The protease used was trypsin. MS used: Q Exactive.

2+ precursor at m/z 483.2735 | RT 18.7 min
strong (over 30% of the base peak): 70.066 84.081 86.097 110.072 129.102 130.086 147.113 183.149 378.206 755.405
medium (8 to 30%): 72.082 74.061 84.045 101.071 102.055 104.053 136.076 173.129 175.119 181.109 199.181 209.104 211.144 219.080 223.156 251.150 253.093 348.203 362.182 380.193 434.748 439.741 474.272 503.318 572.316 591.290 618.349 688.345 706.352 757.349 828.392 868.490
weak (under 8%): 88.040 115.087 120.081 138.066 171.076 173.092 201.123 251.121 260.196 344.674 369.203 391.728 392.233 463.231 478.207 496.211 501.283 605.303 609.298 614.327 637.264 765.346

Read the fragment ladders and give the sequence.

With a charge of 2+, the precursor at m/z 483.2735 amounts to 964.532 Da as a neutral molecule.

The y series is read from the C-terminus and starts from water plus a proton (19.018):
y1 147.113: +128.095 = K
y2 260.196: +113.083 = L/I
y 503.318: +243.122 = perhaps D + K, or R + S (order unknown)
y 618.349: +115.031 = D
y 755.405: +137.056 = H
y 868.490: +113.085 = L/I
Gap from the last y ion to MH+: 97.05 = P

b ions: N-terminus first, starting mass one proton (1.007):
b2 211.144: +210.137 = perhaps L/I + P (order unknown)
b3 348.203: +137.059 = H
b4 463.231: +115.028 = D
b6 605.303: +142.072 = perhaps A + A
b7 706.352: +101.049 = T
Spacing between the final b ion and MH+ minus water: 241.18 = perhaps K + L/I (order unknown)

That gives PLHD[142.072]TLK; these steps do not settle the rest. I and L are not distinguished.

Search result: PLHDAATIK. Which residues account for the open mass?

Gap 142.072 -> AA (142.074)
The whole peptide comes to 964.534 Da, against 964.532 measured.

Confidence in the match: very strong
Peak annotations: 70.066 [immonium P]; 74.061 [immonium T]; 84.081 [immonium K-NH3]; 86.097 [immonium L/I]; 88.040 [immonium D]; 110.072 [immonium H]; 129.102 [y1-H2O]; 130.086 [y1-NH3]; 147.113 [y1]; 173.092 [internal-AT]; 183.149 [a2]; 211.144 [b2]; 223.156 [internal-LH-CO]; 251.150 [internal-LH]; 253.093 [internal-HD]; 260.196 [y2]; 344.674 [b7-H2O++]; 348.203 [b3]; 369.203 [y7-H2O++]; 378.206 [y7++]; 434.748 [y8++]; 463.231 [b4]; 474.272 [precursor-H2O++]; 503.318 [y5]; 605.303 [b6]; 618.349 [y6]; 688.345 [b7-H2O]; 706.352 [b7]; 755.405 [y7]; 868.490 [y8]